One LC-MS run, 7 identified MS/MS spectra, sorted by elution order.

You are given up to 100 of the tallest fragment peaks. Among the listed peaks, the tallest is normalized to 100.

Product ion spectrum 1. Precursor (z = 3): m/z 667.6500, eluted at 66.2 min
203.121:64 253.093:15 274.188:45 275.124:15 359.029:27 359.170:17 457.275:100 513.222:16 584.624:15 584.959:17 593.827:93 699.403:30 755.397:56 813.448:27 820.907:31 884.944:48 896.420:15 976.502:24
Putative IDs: {"HHKYNDTEYNLEPNVK": "90%"}
Backbone bonds with an ion: 5 of 15
Residues the ladder does not order: K3-E8, L11-E12, P13-K16
Ions assigned: {"y4": 457.275, "y6": 699.403, "y7": 813.448, "y8": 976.502, "b8^2": 513.222, "b2": 275.124}

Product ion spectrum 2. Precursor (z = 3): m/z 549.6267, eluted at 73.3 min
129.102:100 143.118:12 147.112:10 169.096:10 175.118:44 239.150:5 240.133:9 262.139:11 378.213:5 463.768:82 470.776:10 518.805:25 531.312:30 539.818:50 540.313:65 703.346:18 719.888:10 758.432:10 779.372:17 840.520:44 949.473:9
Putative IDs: {"KIYVGHGITTSVEDK": "90%"}
Backbone bonds with an ion: 6 of 14
Residues the ladder does not order: K1-I2, Y3-H6, T9-E13
Ions assigned: {"y1-H2O": 129.102, "y13^2": 703.346, "y7": 779.372, "y2": 262.139, "y1": 147.112, "y9": 949.473, "b7^2": 378.213}

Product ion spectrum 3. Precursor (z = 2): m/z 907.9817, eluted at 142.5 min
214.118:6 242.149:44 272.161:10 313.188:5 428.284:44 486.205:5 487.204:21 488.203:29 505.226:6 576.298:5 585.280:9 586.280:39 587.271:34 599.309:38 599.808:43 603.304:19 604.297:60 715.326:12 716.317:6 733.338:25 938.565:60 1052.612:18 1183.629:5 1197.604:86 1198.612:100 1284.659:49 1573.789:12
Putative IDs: {"LQASMTMNPQLTAPIAK": "90%"}
Backbone bonds with an ion: 6 of 16
Residues the ladder does not order: L1-Q2, S4-T6, P9-A13, P14-K17
Ions assigned: {"y9": 938.565, "y4": 428.284, "b2": 242.149, "y10": 1052.612, "y15": 1573.789, "b3": 313.188, "y11": 1183.629}

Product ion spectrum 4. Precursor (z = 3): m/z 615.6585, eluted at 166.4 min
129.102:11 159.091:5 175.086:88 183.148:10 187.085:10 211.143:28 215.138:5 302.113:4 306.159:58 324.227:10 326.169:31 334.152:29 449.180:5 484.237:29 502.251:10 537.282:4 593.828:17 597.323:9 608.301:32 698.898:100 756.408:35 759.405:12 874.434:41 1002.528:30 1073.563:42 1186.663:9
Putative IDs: {"FWDPLLAKDTNGALQR": "90%"}
Backbone bonds with an ion: 7 of 15
Residues the ladder does not order: F1-W2, P4-L5, T10-R16
Ions assigned: {"y13^2": 698.898, "a2": 306.159, "y10": 1073.563, "y8": 874.434, "y14^2": 756.408, "DPL internal": 326.169, "y9": 1002.528, "b2": 334.152, "PL internal": 211.143, "y11^2": 593.828, "y7": 759.405, "PL-CO internal": 183.148, "PLL internal": 324.227, "y11": 1186.663, "b3": 449.180, "imm W": 159.091, "WD internal": 302.113, "y10^2": 537.282}

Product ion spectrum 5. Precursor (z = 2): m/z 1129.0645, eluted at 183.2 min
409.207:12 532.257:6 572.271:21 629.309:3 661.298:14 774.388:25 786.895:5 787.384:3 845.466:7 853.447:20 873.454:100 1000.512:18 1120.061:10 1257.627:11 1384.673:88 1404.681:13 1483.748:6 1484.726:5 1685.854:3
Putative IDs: {"HGLSHELVPTADFPALYFDK": "90%"}
Backbone bonds with an ion: 9 of 19
Residues the ladder does not order: H1-H5, P9-D12, P14-A15, F18-K20
Ions assigned: {"b8": 873.454, "y12": 1384.673, "b7": 774.388, "y4": 572.271, "y7": 853.447, "y8": 1000.512, "b6": 661.298, "b13": 1404.681, "y3": 409.207, "b12": 1257.627, "precursor-H2O^2": 1120.061, "a8": 845.466, "b5": 532.257, "y13": 1483.748, "b15^2": 786.895, "b16": 1685.854, "b12^2": 629.309}

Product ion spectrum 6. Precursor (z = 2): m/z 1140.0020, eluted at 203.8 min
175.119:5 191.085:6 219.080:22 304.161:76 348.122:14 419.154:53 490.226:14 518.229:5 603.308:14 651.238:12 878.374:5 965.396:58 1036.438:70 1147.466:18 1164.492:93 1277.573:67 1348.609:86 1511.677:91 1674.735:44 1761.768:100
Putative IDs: {"SMEAVSYYAIQASC[+57.0215]DLADER": "99%"}
Backbone bonds with an ion: 16 of 19
Residues the ladder does not order: S1-M2, C14-D15, A17-D18
Ions assigned: {"y15": 1761.768, "y10": 1164.492, "y13": 1511.677, "y12": 1348.609, "y2": 304.161, "y9": 1036.438, "y11": 1277.573, "y8": 965.396, "b4": 419.154, "y14": 1674.735, "b2": 219.080, "y10-NH3": 1147.466, "y5": 603.308, "b3": 348.122, "y4": 490.226, "a2": 191.085, "y7": 878.374, "y1": 175.119, "b5": 518.229}

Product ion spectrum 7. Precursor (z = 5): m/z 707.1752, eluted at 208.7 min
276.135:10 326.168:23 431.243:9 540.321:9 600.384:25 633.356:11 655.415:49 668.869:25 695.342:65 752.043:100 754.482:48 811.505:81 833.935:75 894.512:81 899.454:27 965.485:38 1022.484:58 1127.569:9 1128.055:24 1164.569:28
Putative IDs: {"KAGTIALVGPLADAPIDMMGSWAADGKPVHSVTVR": "90%"}
Backbone bonds with an ion: 11 of 34
Residues the ladder does not order: K1-L7, P10-A14, P15-I16, D17-M18, G20-W22, A24-D25, G26-K27, P28-R35
Ions assigned: {"y21^3": 752.043, "b9": 811.505, "y8": 894.512, "y16^2": 833.935, "y19^2": 1022.484, "b7": 655.415, "b8": 754.482, "y17^2": 899.454, "y13^2": 668.869, "PID internal": 326.168, "y12^2": 633.356, "y10^2": 540.321, "y21^2": 1127.569}

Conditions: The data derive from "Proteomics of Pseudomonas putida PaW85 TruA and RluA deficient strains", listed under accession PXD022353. Sampled organism(s): Pseudomonas putida KT2440. Experimental condition: strain: PaW85 (KT2440 isogenic); material: whole cells; genotype: rluA deletion; medium: M9 glucose + casamino acids; time: mid-log phase. Digested with trypsin. Recorded on LTQ Orbitrap XL.